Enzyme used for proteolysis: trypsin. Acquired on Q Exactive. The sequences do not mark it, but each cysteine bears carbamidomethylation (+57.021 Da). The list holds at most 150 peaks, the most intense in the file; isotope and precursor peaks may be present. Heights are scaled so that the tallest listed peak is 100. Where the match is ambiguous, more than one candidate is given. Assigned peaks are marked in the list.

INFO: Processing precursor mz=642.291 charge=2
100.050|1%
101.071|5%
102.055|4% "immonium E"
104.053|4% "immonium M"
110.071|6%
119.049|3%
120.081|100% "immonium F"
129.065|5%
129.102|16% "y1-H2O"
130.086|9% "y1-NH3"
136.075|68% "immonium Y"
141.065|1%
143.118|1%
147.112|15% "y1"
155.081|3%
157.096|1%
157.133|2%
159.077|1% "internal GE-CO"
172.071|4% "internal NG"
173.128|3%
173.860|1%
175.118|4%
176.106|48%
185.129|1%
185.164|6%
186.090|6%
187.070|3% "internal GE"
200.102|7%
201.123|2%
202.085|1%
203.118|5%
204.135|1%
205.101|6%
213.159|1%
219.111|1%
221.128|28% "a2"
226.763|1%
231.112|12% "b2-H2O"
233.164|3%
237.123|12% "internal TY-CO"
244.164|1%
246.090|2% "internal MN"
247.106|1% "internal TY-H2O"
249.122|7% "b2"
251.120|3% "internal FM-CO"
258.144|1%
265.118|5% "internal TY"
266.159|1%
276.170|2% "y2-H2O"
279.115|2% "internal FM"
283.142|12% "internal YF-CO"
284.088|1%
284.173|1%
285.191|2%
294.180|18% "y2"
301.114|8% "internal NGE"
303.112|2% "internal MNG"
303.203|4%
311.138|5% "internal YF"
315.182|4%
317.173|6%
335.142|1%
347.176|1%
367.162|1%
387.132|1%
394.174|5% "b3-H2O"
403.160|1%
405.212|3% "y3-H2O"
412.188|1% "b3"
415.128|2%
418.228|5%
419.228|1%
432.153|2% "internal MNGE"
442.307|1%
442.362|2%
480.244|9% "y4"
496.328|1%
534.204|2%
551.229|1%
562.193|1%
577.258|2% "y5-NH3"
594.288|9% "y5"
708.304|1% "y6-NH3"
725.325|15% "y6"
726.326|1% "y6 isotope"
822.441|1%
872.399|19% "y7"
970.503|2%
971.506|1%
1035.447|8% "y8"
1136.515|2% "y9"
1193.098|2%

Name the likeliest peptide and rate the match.
FTYFMNGEFK
Confidence in the match: near certain